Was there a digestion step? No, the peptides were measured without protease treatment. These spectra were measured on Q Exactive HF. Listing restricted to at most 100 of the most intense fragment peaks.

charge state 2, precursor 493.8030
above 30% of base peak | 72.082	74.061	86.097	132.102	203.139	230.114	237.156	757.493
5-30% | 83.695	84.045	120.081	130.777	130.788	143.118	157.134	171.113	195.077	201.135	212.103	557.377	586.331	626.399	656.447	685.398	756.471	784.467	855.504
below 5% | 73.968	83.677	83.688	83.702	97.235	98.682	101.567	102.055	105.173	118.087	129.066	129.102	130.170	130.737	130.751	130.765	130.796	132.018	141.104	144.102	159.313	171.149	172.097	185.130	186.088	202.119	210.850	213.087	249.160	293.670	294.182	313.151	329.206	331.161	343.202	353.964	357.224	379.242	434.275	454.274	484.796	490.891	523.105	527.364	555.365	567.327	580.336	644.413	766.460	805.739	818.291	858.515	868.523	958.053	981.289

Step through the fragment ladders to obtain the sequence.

The precursor has m/z 493.8030 and charge 2+, which gives a neutral mass of 985.591 Da.

In the y series, reading runs from the C-terminus and begins at water plus a proton (19.018):
y1 132.102: +113.084 = L/I
y2 203.139: +71.037 = A
y? 557.377: +354.238 = a gap, not read here
y? 656.447: +99.070 = V
y? 757.493: +101.046 = T
Delta (MH+ - last y): 229.11 = a gap that may be Q + T (this step gives no order)

From the N-terminus, the b series, with one proton (1.007) as its origin:
b2 230.114: +229.107 = a gap that may be Q + T (this step gives no order)
b3 331.161: +101.047 = T
b5 586.331: +255.170 = a gap that may be R + V (this step gives no order)
b6 685.398: +99.067 = V
b7 784.467: +99.069 = V
b8 855.504: +71.037 = A
Delta mass, final b ion to full peptide (MH+ minus water): 113.08 = L/I

Between the cleavages of b 586.331 and y 557.377, by the precursor mass: 156.10 = R

Reading, N- to C-terminus: <229.107>TVRVVAL (unresolved stretches are given as masses). L is written for L/I.

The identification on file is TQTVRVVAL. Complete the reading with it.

229.107 = TQ (calculated 229.106)
Total: 985.592 Da calculated, 985.591 Da from the precursor.

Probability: 0.99
Explained peaks: 72.082 -> immonium V | 74.061 -> a1 | 84.045 -> immonium Q-NH3 | 86.097 -> immonium L/I | 132.102 -> y1 | 143.118 -> int(VA-CO) | 171.113 -> int(VA) | 185.130 -> y2-H2O | 202.119 -> a2 | 203.139 -> y2 | 212.103 -> b2-H2O | 213.087 -> b2-NH3 | 230.114 -> b2 | 293.670 -> b5 2+ | 313.151 -> b3-H2O | 331.161 -> b3 | 343.202 -> b6 2+ | 357.224 -> int(TVR) | 434.275 -> y8-H2O 2+ | 484.796 -> prec-H2O 2+ | 557.377 -> y5 | 586.331 -> b5 | 656.447 -> y6 | 685.398 -> b6 | 756.471 -> a7 | 757.493 -> y7 | 766.460 -> b7-H2O | 784.467 -> b7 | 855.504 -> b8 | 868.523 -> y8-NH3